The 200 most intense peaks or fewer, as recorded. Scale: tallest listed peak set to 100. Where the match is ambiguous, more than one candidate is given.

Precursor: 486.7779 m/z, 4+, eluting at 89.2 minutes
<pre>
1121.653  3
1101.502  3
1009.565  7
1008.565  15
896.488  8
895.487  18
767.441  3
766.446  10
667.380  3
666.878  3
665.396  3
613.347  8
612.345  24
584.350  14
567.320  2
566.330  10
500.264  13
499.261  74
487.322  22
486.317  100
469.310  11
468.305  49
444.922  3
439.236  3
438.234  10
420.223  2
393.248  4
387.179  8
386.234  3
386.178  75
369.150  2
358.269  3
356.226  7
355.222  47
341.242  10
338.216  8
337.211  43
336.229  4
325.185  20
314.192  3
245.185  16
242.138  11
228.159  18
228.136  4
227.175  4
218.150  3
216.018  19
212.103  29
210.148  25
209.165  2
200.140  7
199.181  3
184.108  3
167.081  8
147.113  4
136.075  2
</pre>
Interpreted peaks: 147.113 -> y1, 218.150 -> y2, 438.234 -> y4, 566.330 -> y5, 665.396 -> y6, 766.446 -> y7, 895.487 -> y8, 1008.565 -> y9, 1121.653 -> y10, 666.878 -> y12^2, 444.922 -> y12^3, 386.178 -> b3, 499.261 -> b4, 612.345 -> b5, 200.140 -> y2-H2O, 420.223 -> y4-H2O, 369.150 -> b3-NH3, 584.350 -> a5, 184.108 -> int PN-CO, 199.181 -> int LI-CO, 212.103 -> int PN, 227.175 -> int LI, 228.136 -> int NL, 325.185 -> int IPN, 136.075 -> immonium Y, 387.179 -> b3+i, 439.236 -> y4+i, 500.264 -> b4+i, 613.347 -> b5+i, 667.380 -> y12^2+i, 896.488 -> y8+i, 1009.565 -> y9+i
What it could be:
1. RNDLIPNLLETVKGYAK (confidence 99%)
Backbone bonds with an ion: 12 of 16 | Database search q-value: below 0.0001 | Protein match: LemA family protein (lemA, Q93D94) | Residues: 45-61 | Taxon: Streptococcus mutans | Order taken from the database: R1-D3, P6-N7, G14-Y15

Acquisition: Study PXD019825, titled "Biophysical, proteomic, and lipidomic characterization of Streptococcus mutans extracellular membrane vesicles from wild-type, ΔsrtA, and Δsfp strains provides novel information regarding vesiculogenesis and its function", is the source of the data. The material is from Streptococcus mutans serotype C. Sample details: material: cytoplasmic membrane; medium: Terleckyj defined medium; genotype: sfp deletion. Proteins were proteolysed with trypsin. Analysis was carried out on Q Exactive HF.